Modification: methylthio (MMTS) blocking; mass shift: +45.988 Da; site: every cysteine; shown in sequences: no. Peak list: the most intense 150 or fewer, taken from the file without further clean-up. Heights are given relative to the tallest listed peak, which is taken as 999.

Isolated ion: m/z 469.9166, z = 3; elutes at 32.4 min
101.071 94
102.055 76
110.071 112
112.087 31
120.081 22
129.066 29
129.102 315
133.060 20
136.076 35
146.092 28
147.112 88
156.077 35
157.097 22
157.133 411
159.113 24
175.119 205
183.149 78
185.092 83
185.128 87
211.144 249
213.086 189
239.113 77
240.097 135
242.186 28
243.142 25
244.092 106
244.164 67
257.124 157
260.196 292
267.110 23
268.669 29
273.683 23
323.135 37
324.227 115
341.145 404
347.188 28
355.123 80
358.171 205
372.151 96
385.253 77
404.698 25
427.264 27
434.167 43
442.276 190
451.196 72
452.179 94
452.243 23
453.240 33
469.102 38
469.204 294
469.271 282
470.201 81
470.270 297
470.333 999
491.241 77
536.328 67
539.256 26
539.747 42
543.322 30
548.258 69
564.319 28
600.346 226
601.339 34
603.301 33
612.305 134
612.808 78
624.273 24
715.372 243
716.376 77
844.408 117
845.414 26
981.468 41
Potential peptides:
1. ALKNHEDGTGPLR (prob. 0.99)
PTMs: none
Formula: C59H98N20O20
Error: +1.0 ppm
Cleavages seen: 10 of 12
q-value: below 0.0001
From protein: Chitin synthase 2 (CHS2, P14180)
Identified fragments:
* 175.119 = y1 +R
* 385.253 = y3 +PL
* 442.276 = y4 +G
* 543.322 = y5 +T
* 600.346 = y6 +G
* 715.372 = y7 +D
* 844.408 = y8 +E
* 981.468 = y9 +H
* 491.241 = y9²⁺
* 548.258 = y10²⁺ +N
* 612.305 = y11²⁺ +K
* 185.128 = b2 +AL
* 427.264 = b4 +KN
* 564.319 = b5 +H
* 347.188 = b6²⁺ +E
* 404.698 = b7²⁺ +D
* 539.256 = y10-H2O²⁺
* 539.747 = y10-NH3²⁺
* 603.301 = y11-H2O²⁺
* 157.133 = a2
* 536.328 = a5
* 102.055 = E immonium
* 110.071 = H immonium
* 112.087 = R-NH3 immonium
* 612.808 = y11²⁺+i
* 716.376 = y7+i
* 845.414 = y8+i

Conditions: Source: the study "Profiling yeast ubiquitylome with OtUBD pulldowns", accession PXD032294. The specimen is from Saccharomyces cerevisiae. Experimental condition: material: whole cell lysate, affinity pulldown eluate; medium: YPD; time: mid-exponential phase. Proteins were subjected to digestion with trypsin. Run on Q Exactive.